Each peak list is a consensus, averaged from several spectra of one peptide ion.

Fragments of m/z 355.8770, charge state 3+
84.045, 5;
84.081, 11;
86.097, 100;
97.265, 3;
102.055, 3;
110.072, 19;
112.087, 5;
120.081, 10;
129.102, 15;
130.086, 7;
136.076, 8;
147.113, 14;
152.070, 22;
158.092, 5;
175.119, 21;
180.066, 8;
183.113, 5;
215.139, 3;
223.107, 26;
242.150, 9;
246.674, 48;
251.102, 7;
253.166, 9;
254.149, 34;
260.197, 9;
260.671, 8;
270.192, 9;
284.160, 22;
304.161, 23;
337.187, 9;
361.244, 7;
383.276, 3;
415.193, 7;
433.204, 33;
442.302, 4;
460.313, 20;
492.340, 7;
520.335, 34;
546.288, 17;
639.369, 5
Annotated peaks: 84.045 -> imm(E-H2O), 86.097 -> imm(L/I), 102.055 -> imm(E), 110.072 -> imm(H), 112.087 -> imm(R-NH3), 158.092 -> y1-NH3, 175.119 -> y1, 253.166 -> b2-NH3, 260.671 -> b4(2+), 270.192 -> b2, 304.161 -> y2, 383.276 -> b3, 415.193 -> y3-H2O, 433.204 -> y3, 492.340 -> a4, 520.335 -> b4, 546.288 -> y4
Proposed peptides:
* IRIHIEER [confident]
Formula: C46H80N16O13; Theoretical neutral mass: 1064.6091 Da; Matched intensity: 50%; Bonds covered: 6 of 7; Protein match: Elongation factor P-like protein (yeiP, P0A6N8); Protein positions: 176-183; Order taken from the database: I1-R2

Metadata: Derived from Escherichia coli. These are HCD spectra.